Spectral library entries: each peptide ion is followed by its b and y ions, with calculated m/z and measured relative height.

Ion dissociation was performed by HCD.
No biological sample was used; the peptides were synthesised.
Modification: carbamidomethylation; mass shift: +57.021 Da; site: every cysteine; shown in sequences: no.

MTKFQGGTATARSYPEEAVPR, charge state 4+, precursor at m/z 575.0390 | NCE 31
175.119 | 16 y1
233.095 | 9 b2
272.172 | 48 y2
361.190 | 6 b3
371.240 | 23 y3
399.211 | 25 y7^2+
426.208 | 5 b8^2+
442.277 | 76 y4
461.726 | 3 b9^2+
480.743 | 4 y8^2+
508.259 | 7 b4
571.320 | 66 y5
597.299 | 7 y17^3+
602.309 | 6 y10^2+
625.819 | 6 b12^2+
636.317 | 6 b5
637.828 | 28 y11^2+
646.322 | 4 y18^3+
669.335 | 8 b13^2+
688.352 | 100 y12^2+
689.020 | 31 y19^3+
700.362 | 25 y6
722.703 | 57 y20^3+
723.870 | 75 y13^2+
750.360 | 6 b7
750.867 | 31 b14^2+
774.394 | 29 y14^2+
797.415 | 18 y7
802.905 | 22 y15^2+
831.416 | 52 y16^2+
851.408 | 8 b8
863.914 | 15 b16^2+
895.445 | 29 y17^2+
928.436 | 9 b17^2+
960.479 | 21 y8
968.979 | 60 y18^2+
1047.510 | 3 y9

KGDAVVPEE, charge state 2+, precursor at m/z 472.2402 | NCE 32
148.060 | 34 y1
186.124 | 2 b2
277.103 | 9 y2
301.151 | 8 b3
334.192 | 2 b7^2+
372.188 | 8 b4
374.156 | 76 y3
471.256 | 49 b5
473.224 | 5 y4
570.325 | 100 b6
667.377 | 4 b7
796.420 | 16 b8

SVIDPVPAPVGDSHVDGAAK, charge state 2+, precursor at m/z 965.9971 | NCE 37
147.113 | 18 y1
187.108 | 95 b2
218.150 | 9 y2
300.192 | 14 b3
346.208 | 28 y4
415.219 | 27 b4
461.235 | 24 y5
478.725 | 10 y10^2+
512.271 | 24 b5
528.259 | 12 y11^2+
560.304 | 16 y6
576.786 | 100 y12^2+
611.340 | 14 b6
612.304 | 9 y13^2+
660.831 | 10 y14^2+
697.363 | 18 y7
784.395 | 42 y8
899.422 | 9 y9
956.443 | 42 y10
1055.512 | 16 y11
1152.564 | 84 y12
1223.601 | 11 y13
1320.654 | 94 y14

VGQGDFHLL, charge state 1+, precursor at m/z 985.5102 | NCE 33
245.186 | 3 y2
382.245 | 54 y3
529.313 | 17 y4
604.273 | 7 b6
644.340 | 5 y5
701.362 | 8 y6
741.331 | 100 b7
829.420 | 4 y7
854.416 | 57 b8
886.442 | 10 y8

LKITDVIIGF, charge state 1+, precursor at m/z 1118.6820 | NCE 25
242.186 | 4 b2
336.192 | 2 y3
355.270 | 5 b3
456.318 | 4 b4
571.345 | 16 b5
670.413 | 53 b6
764.419 | 1 y7
783.497 | 95 b7
877.503 | 1 y8
896.582 | 100 b8
953.603 | 27 b9

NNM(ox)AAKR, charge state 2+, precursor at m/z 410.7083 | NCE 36
175.119 | 83 y1
223.148 | 4 y4^2+
229.093 | 24 b2
296.665 | 9 y5^2+
303.214 | 24 y2
374.251 | 51 y3
376.129 | 8 b3
445.288 | 100 y4
592.324 | 18 y5
706.366 | 3 y6

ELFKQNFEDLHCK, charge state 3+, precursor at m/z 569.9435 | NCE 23
147.113 | 5 y1
243.134 | 20 b2
279.147 | 14 y4^2+
307.143 | 18 y2
336.660 | 11 y5^2+
380.703 | 2 b6^2+
401.182 | 7 y6^2+
444.202 | 21 y3
454.237 | 6 b7^2+
474.716 | 13 y7^2+
518.759 | 2 b8^2+
531.737 | 6 y8^2+
557.286 | 14 y4
576.272 | 5 b9^2+
595.767 | 9 y9^2+
659.814 | 27 y10^2+
672.313 | 50 y5
701.344 | 6 b11^2+
733.348 | 100 y11^2+
760.399 | 10 b6
781.359 | 9 b12^2+
789.890 | 6 y12^2+
801.356 | 40 y6
907.467 | 2 b7
948.424 | 7 y7
1151.537 | 2 b9

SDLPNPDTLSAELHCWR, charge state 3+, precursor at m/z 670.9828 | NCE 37
175.119 | 26 y1
203.066 | 37 b2
316.150 | 10 b3
329.648 | 10 y4^2+
361.198 | 16 y2
386.190 | 3 y5^2+
486.229 | 6 y7^2+
521.229 | 42 y3
529.745 | 23 y8^2+
586.287 | 11 y9^2+
636.811 | 11 y10^2+
658.288 | 58 y4
694.325 | 10 y11^2+
742.851 | 44 y12^2+
771.372 | 43 y5
799.873 | 3 y13^2+
900.414 | 35 y6
971.452 | 40 y7
1040.490 | 7 b10
1058.484 | 100 y8
1171.568 | 26 y9
1272.615 | 25 y10
1387.642 | 11 y11
1484.695 | 22 y12

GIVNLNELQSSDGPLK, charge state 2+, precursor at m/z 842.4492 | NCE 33
147.113 | 15 y1
171.113 | 50 b2
260.197 | 4 y2
270.181 | 27 b3
357.250 | 18 y3
384.224 | 21 b4
414.271 | 100 y4
497.308 | 15 b5
529.298 | 20 y5
611.351 | 2 b6
616.330 | 26 y6
703.362 | 59 y7
740.394 | 7 b7
831.421 | 33 y8
853.478 | 2 b8
944.505 | 44 y9
1073.547 | 28 y10
1187.590 | 60 y11
1300.674 | 17 y12
1414.717 | 19 y13
1513.786 | 2 y14

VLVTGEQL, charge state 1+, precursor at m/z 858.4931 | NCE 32
132.102 | 4 y1
213.160 | 100 b2
260.160 | 56 y2
312.228 | 34 b3
389.203 | 8 y3
413.276 | 24 b4
446.225 | 7 y4
470.297 | 8 b5
547.272 | 34 y5
599.340 | 19 b6
646.341 | 10 y6
727.398 | 10 b7

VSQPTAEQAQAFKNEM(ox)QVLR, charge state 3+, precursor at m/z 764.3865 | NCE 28
175.119 | 5 y1
187.108 | 3 b2
315.166 | 3 b3
626.329 | 3 y10^2+
662.365 | 1 y5
690.359 | 3 y11^2+
725.877 | 5 y12^2+
789.906 | 7 y13^2+
854.428 | 9 y14^2+
889.946 | 8 y15^2+
905.451 | 3 y7
940.470 | 10 y16^2+
988.997 | 100 y17^2+
1033.546 | 1 y8
1053.026 | 3 y18^2+
1096.542 | 3 y19^2+
1251.651 | 1 y10

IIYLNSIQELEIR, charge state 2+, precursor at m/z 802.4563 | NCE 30
175.119 | 11 y1
227.175 | 68 b2
288.203 | 20 y2
390.239 | 48 b3
417.246 | 11 y3
503.323 | 4 b4
530.330 | 13 y4
617.366 | 1 b5
659.372 | 18 y5
689.372 | 3 y11^2+
704.398 | 3 b6
787.431 | 53 y6
900.515 | 29 y7
987.547 | 50 y8
1101.590 | 100 y9
1214.674 | 44 y10
1377.737 | 63 y11
1490.821 | 1 y12

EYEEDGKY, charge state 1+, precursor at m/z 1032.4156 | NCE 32
293.113 | 88 b2
310.176 | 67 y2
367.198 | 100 y3
422.156 | 46 b3
482.225 | 89 y4
551.198 | 14 b4
611.267 | 37 y5
740.310 | 30 y6
851.342 | 22 b7
903.373 | 17 y7

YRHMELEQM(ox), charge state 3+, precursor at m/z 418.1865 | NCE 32
166.053 | 48 y1
229.119 | 16 b3^2+
294.639 | 13 b4^2+
320.172 | 39 b2
359.160 | 100 b5^2+
415.703 | 55 b6^2+
457.231 | 91 b3
480.224 | 30 b7^2+
588.271 | 26 b4
717.314 | 92 b5
830.398 | 22 b6
959.440 | 16 b7